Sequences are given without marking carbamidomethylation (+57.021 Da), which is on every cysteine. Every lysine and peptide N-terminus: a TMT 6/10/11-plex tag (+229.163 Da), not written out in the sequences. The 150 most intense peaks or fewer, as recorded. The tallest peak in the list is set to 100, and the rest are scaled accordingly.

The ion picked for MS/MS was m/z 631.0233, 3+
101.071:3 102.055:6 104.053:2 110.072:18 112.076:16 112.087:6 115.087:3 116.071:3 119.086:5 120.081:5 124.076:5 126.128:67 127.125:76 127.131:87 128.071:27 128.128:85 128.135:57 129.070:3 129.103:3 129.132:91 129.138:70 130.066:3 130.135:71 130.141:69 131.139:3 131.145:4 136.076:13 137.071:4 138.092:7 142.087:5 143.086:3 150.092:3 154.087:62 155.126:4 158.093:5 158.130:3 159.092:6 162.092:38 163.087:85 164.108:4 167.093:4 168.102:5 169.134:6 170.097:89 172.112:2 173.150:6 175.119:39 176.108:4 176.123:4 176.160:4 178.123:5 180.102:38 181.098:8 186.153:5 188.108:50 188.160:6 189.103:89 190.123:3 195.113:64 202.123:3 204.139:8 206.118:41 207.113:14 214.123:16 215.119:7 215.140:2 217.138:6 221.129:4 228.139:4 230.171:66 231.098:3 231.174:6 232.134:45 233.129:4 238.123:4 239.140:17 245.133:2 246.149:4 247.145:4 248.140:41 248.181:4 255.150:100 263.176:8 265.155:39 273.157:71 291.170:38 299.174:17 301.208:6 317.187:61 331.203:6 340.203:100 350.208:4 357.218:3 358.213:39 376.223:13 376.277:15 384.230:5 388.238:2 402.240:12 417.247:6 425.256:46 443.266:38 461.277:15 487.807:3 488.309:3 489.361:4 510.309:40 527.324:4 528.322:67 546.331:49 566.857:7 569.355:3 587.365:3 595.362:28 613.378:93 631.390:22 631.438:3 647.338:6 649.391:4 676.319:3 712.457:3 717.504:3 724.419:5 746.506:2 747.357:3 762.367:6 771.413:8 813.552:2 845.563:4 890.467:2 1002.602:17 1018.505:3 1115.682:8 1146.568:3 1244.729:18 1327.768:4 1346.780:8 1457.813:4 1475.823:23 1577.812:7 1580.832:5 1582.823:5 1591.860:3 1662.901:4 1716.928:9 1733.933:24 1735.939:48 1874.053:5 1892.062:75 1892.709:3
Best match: ASKQELETELER 0.90
PTMs: only the fixed ones
Molecular formula: C75[13C]8H141N19[15N]2O28
Error: +0.9 ppm
Protein: Golgin subfamily A member 5 (GOLGA5, Q8TBA6)
Organism: Homo sapiens
Observed mass: 1890.048 Da
Residues the ladder does not order: T8-E9, L10-E11
What each peak is: 175.119 (y(1)), 417.247 (y(3)), 647.338 (y(5)), 1018.505 (y(8)), 1146.568 (y(9)), 301.208 (b(1)), 388.238 (b(2)), 1002.602 (b(5)), 1115.682 (b(6)), 1244.729 (b(7)), 158.093 (y(1)-NH3), 1327.768 (b(8)-H2O), 717.504 (a(3)), 101.071 (Imm-Q), 102.055 (Imm-E), 112.087 (Imm-R-NH3), 230.171 (intact tag), 126.128 (reporter ion), 127.125 (reporter ion), 127.131 (reporter ion), 128.128 (reporter ion), 128.135 (reporter ion), 129.132 (reporter ion), 129.138 (reporter ion), 130.135 (reporter ion), 130.141 (reporter ion), 131.139 (reporter ion), 131.145 (reporter ion), 176.123 (y(1) 13C), 231.174 (intact tag 13C)

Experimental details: This sample is of Homo sapiens origin. Sample conditions: strain: iPSC line with NKX2-1 GFP and SFTPC tdTomato reporters; material: iPSC-derived alveolar epithelial type 2 cells; genotype: doxycycline-inducible KRAS G12D in AAVS1; extract: whole proteome; tmt mix: doxycycline vs vehicle. The digestion used trypsin. Recorded on Q Exactive HF-X. Processing: isotope clusters collapsed and converted to charge 1; other peaks left as measured.